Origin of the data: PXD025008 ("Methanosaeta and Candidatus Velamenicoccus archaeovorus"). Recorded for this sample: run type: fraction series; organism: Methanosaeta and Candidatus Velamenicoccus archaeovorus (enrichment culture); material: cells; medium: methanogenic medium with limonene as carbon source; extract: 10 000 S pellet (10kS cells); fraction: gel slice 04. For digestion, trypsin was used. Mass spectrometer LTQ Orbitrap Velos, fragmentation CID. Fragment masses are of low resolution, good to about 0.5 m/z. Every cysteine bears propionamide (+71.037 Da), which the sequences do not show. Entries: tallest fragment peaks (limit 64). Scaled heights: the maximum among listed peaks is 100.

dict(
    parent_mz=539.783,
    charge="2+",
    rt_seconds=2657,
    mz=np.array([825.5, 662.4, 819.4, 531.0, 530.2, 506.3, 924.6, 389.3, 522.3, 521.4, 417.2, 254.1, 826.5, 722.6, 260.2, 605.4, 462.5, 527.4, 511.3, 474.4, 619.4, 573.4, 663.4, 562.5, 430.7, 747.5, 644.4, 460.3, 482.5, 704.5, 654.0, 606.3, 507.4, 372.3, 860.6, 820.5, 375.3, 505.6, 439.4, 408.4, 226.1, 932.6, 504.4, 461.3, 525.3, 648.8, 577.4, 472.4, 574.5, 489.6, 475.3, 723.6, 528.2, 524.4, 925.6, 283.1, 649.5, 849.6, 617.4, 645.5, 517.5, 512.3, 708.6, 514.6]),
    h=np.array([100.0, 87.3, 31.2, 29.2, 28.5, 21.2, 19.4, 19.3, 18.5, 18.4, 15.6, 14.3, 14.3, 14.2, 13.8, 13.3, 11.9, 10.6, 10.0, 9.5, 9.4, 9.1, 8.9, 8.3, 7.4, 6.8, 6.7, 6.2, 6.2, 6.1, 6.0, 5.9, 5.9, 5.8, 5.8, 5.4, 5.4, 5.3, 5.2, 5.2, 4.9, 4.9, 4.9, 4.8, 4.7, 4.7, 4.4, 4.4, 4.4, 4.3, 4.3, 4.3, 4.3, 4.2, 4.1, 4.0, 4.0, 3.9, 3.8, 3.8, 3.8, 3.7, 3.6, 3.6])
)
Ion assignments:
m/z 260.2: y2 +LK
m/z 375.3: y3 +D
m/z 506.3: y4 +M
m/z 605.4: y5 +V
m/z 662.4: y6 +G
m/z 825.5: y7 +Y
m/z 924.6: y8 +V
m/z 511.3: y9²⁺ +P
m/z 254.1: b3 +GPV
m/z 417.2: b4 +Y
m/z 573.4: b6 +GV
m/z 704.5: b7 +M
m/z 819.4: b8 +D
m/z 932.6: b9 +L
m/z 644.4: y6-H2O
m/z 226.1: a3
m/z 389.3: a4
m/z 531.0: parent-H2O²⁺
m/z 507.4: y4 iso1
m/z 574.5: b6 iso1
m/z 606.3: y5 iso1
m/z 663.4: y6 iso1
m/z 820.5: b8 iso1
m/z 826.5: y7 iso1
m/z 925.6: y8 iso1
Assignment: GPVYGVMDLK [firm]
Calculated monoisotopic mass: 1077.5529 Da | Intensity explained: 63% | Backbone bonds with an ion: 9 of 9 | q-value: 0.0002 | Neutral mass: 1077.551 Da | Order taken from the database: none